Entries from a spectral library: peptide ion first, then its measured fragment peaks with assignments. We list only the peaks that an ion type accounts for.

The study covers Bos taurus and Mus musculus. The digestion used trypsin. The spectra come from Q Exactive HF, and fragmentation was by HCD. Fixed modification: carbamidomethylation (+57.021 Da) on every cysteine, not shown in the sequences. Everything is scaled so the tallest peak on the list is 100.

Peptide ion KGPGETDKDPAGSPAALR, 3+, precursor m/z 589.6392
[127.086,6] <int(GP-CO)>
[155.081,8] <int(GP)>
[158.092,6] <y(1)-NH3>
[169.098,25] <b(2)-NH3>
[175.119,22] <y(1)>
[185.091,6] <int(SP)>
[212.103,6] <int(GPG)>
[213.086,6] <int(DP)>
[226.119,16] <b(5)-H2O 2+>
[244.130,21] <int(DK)>
[264.168,13] <y(5) 2+>
[284.123,8] <int(PGE)>
[313.151,7] <int(PAGS)>
[341.144,10] <int(GPGE)>
[359.239,5] <y(3)>
[420.240,31] <y(9) 2+>
[430.277,11] <y(4)>
[455.717,9] <b(9)-H2O 2+>
[464.723,22] <b(9) 2+>
[469.240,5] <b(5)>
[510.302,5] <y(5)-NH3>
[513.247,8] <b(10) 2+>
[527.329,71] <y(5)>
[548.766,6] <b(11) 2+>
[614.365,22] <y(6)>
[671.384,100] <y(7)>
[685.314,25] <b(7)>
[742.420,54] <y(8)>
[819.905,10] <y(17) 2+>
[839.473,84] <y(9)>
[910.434,18] <b(9)-H2O>
[928.435,25] <b(9)>
P(correct): 0.99

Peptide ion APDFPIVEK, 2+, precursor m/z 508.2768
[72.081,21] <imm(V)>
[84.045,6] <imm(E-H2O)>
[84.081,18] <imm(K-NH3)>
[86.097,52] <imm(L/I)>
[102.055,8] <imm(E)>
[120.081,21] <imm(F)>
[129.103,29] <y(1)-H2O>
[130.086,22] <y(1)-NH3>
[141.102,53] <a(2)>
[147.113,38] <y(1)>
[169.097,23] <b(2)>
[183.149,23] <int(PI-CO)>
[185.092,25] <int(PD-CO)>
[185.164,6] <int(IV-CO)>
[201.124,10] <int(VE-CO)>
[211.144,31] <int(PI)>
[213.087,100] <int(PD)>
[213.160,3] <int(IV)>
[214.093,9] <int(PD) M+1>
[229.119,9] <int(VE)>
[235.107,11] <int(DF-CO)>
[258.145,29] <y(2)-H2O>
[263.102,4] <int(DF)>
[266.115,6] <b(3)-H2O>
[276.155,23] <y(2)>
[284.125,27] <b(3)>
[310.213,28] <int(PIV)>
[358.211,8] <int(FPI)>
[360.155,39] <int(PDF)>
[375.223,41] <y(3)>
[439.255,17] <int(PIVE)>
[457.207,9] <int(PDFP)>
[472.758,32] <y(8) 2+>
[488.306,8] <y(4)>
[570.294,7] <int(PDFPI)>
[585.360,85] <y(5)>
[732.427,37] <y(6)>
[847.458,33] <y(7)>
P(correct): 0.99

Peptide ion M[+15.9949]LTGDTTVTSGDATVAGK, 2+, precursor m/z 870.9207
[129.102,13] <y(1)-H2O>
[130.086,5] <y(1)-NH3>
[147.113,5] <y(1)>
[159.076,4] <int(TG)>
[186.123,6] <y(2)-H2O>
[197.128,30] <b(2)-CH4SO>
[201.123,4] <int(TV)>
[204.134,26] <y(2)>
[233.131,100] <a(2)>
[261.126,84] <b(2)>
[275.171,49] <y(3)>
[298.176,12] <b(3)-CH4SO>
[344.163,6] <b(3)-H2O>
[361.136,5] <int(TSGD)>
[362.172,25] <b(3)>
[374.239,18] <y(4)>
[375.151,6] <int(TGDT)>
[387.185,5] <int(LTGD)>
[401.184,3] <b(4)-H2O>
[470.223,8] <b(5)-CH4SO>
[475.287,16] <y(5)>
[534.220,10] <b(5)>
[546.323,23] <y(6)>
[617.260,4] <b(6)-H2O>
[635.264,6] <b(6)>
[661.352,6] <y(7)>
[718.377,19] <y(8)>
[805.405,32] <y(9)>
[817.367,6] <b(8)-H2O>
[906.449,66] <y(10)>
[1005.516,22] <y(11)>
[1106.564,22] <y(12)>
[1207.610,20] <y(13)>
[1322.628,8] <y(14)>
[1361.641,6] <y(15)-H2O>
[1379.659,16] <y(15)>
[1480.703,15] <y(16)>
P(correct): 0.99

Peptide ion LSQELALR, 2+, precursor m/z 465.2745
[84.045,16] <imm(E-H2O)>
[86.097,100] <imm(L/I)>
[101.071,23] <imm(Q)>
[102.055,3] <imm(E)>
[112.087,4] <imm(R-NH3)>
[158.091,9] <y(1)-NH3>
[173.129,11] <a(2)>
[175.119,67] <y(1)>
[183.113,5] <b(2)-H2O>
[201.123,13] <b(2)>
[271.176,3] <y(2)-NH3>
[288.205,4] <y(2)>
[311.173,5] <b(3)-H2O>
[312.155,4] <b(3)-NH3>
[356.212,11] <y(6)-H2O 2+>
[359.241,8] <y(3)>
[472.326,11] <y(4)>
[601.366,8] <y(5)>
[712.407,3] <y(6)-NH3>
[729.423,5] <y(6)>
[816.452,5] <y(7)>
P(correct): 0.99